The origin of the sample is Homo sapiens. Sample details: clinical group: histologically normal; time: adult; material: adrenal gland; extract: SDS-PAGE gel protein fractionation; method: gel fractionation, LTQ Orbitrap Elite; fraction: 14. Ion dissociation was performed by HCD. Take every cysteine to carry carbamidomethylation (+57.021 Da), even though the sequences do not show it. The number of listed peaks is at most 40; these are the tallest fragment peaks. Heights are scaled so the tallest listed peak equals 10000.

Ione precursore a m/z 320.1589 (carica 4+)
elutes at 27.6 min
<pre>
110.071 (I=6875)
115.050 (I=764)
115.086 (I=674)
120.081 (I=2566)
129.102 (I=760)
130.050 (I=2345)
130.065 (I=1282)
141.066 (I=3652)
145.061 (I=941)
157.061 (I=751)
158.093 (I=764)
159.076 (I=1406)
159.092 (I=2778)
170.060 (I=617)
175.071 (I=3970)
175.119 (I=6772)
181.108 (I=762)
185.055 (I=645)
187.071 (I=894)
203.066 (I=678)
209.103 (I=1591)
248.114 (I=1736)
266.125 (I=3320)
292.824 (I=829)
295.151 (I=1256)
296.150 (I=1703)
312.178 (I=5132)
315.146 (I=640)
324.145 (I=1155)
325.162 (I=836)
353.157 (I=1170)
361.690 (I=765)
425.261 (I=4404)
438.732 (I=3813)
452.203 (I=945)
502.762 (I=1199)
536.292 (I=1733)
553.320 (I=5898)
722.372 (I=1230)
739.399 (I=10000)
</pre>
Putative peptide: ADSGAHWQLHR - almost certain, 99%
Elemental formula: C55H80N20O16 | Error: +0.3 ppm | Measured neutral mass: 1276.606 Da | Order not fixed by the main ion series: A1-D2, G4-A5
Peaks accounted for: [(175.119, "y1"), (312.178, "y2"), (425.261, "y3"), (553.320, "y4"), (739.399, "y5"), (438.732, "y6^2"), (292.824, "y6^3"), (502.762, "y8^2"), (187.071, "b2"), (158.093, "y1-NH3"), (295.151, "y2-NH3"), (536.292, "y4-NH3"), (722.372, "y5-NH3"), (361.690, "y5-NH3^2"), (159.076, "a2"), (145.061, "internal SG"), (175.071, "internal DS-CO"), (181.108, "internal AH-CO"), (185.055, "internal DS-H2O"), (203.066, "internal DS"), (209.103, "internal AH"), (266.125, "internal GAH"), (296.150, "internal HW-CO"), (315.146, "internal WQ"), (324.145, "internal HW"), (353.157, "internal SGAH"), (452.203, "internal HWQ"), (110.071, "imm H"), (159.092, "imm W")]